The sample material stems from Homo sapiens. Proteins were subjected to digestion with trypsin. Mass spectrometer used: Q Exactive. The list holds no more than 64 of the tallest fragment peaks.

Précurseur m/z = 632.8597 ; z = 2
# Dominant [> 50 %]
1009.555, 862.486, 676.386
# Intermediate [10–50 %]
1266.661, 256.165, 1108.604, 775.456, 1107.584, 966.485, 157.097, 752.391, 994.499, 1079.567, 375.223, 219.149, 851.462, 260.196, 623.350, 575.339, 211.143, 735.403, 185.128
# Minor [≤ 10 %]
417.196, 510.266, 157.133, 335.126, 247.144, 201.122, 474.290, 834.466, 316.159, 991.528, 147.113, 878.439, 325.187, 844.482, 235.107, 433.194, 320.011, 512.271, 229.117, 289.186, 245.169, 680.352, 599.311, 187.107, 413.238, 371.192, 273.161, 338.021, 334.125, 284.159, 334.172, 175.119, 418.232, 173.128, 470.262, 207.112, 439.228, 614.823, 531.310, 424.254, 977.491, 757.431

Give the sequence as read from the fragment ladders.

Taking the precursor at m/z 632.8597 with its charge of 2+, we get a neutral mass of 1263.705 Da.

Stepping through the y ions from the C-terminus, beginning from water plus a proton (19.018):
y1 147.113: +128.095 = K
y2 260.196: +113.083 = L/I
y3 375.223: +115.027 = D
y4 474.290: +99.067 = V
y5 575.339: +101.049 = T
y6 676.386: +101.047 = T
y7 775.456: +99.070 = V
y8 862.486: +87.030 = S
y9 1009.555: +147.069 = F
The gap from the last y ion to the whole peptide (MH+) is 255.16, which corresponds to a gap that fits R + V (order open)

Here is the b series, read from the N-terminus and starting from a proton (1.007):
b? 157.097: +156.090 = a gap that fits R, or G + V (order open)
b? 256.165: +99.068 = V

Together the steps give <gap 156.090>VFSVTTVDLK, with each open stretch written as its mass. L = Leu or Ile.

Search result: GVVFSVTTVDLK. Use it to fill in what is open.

Gap 156.090 -> GV (156.090)
Whole peptide: calculated 1263.707 Da, measured 1263.705.

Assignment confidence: 99%
Annotated peaks: [(147.113, "y1"), (157.097, "b2"), (173.128, "int VT-CO"), (187.107, "int SV"), (201.122, "int VT"), (207.112, "int FS-CO"), (219.149, "int VF-CO"), (229.117, "int DL"), (235.107, "int FS"), (247.144, "int VF"), (256.165, "b3"), (260.196, "y2"), (375.223, "y3"), (417.196, "int TTVD"), (474.290, "y4"), (575.339, "y5"), (676.386, "y6"), (775.456, "y7"), (844.482, "y8-H2O"), (862.486, "y8"), (1009.555, "y9")]